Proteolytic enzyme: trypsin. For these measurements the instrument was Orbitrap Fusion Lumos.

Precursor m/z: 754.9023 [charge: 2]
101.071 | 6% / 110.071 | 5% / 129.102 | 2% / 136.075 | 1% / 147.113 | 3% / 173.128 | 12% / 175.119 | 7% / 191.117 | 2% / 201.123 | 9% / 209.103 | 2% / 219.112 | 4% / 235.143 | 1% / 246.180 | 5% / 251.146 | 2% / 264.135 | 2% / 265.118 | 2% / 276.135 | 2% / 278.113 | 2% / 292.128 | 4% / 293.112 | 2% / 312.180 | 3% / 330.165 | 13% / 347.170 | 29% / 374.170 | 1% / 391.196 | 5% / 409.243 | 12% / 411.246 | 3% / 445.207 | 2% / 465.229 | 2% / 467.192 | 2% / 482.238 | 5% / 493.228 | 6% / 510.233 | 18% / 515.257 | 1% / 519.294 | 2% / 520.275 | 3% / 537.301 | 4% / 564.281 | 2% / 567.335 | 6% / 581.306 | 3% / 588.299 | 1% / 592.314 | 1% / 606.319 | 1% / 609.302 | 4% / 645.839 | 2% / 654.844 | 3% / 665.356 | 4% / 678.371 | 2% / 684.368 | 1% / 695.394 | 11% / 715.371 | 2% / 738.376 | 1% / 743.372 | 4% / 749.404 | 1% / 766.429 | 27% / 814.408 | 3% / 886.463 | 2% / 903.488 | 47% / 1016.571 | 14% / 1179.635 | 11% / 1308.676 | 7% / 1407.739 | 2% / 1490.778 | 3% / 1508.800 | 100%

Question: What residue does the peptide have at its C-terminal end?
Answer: Arginine (R).

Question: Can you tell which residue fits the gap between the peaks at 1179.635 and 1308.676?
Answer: Difference 129.041, in line with glutamate (E) (residue mass 129.043).

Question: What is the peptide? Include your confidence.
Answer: TVEYLHAQGVVHR (99%)

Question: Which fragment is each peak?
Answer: 101.071 [Imm-Q] | 110.071 [Imm-H] | 136.075 [Imm-Y] | 173.128 [a(2)] | 175.119 [y(1)] | 201.123 [b(2)] | 209.103 [HA internal] | 265.118 [EY-CO internal] | 293.112 [EY internal] | 312.180 [y(2)] | 330.165 [b(3)] | 411.246 [y(3)] | 493.228 [b(4)] | 567.335 [y(5)] | 588.299 [b(5)-H2O] | 645.839 [y(11)-H2O^2+] | 654.844 [y(11)^2+] | 678.371 [y(6)-NH3] | 695.394 [y(6)] | 715.371 [a(6)] | 743.372 [b(6)] | 749.404 [y(7)-NH3] | 766.429 [y(7)] | 814.408 [b(7)] | 886.463 [y(8)-NH3] | 903.488 [y(8)] | 1016.571 [y(9)] | 1179.635 [y(10)] | 1308.676 [y(11)] | 1407.739 [y(12)] | 1508.800 [p]

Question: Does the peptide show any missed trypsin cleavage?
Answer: There are none.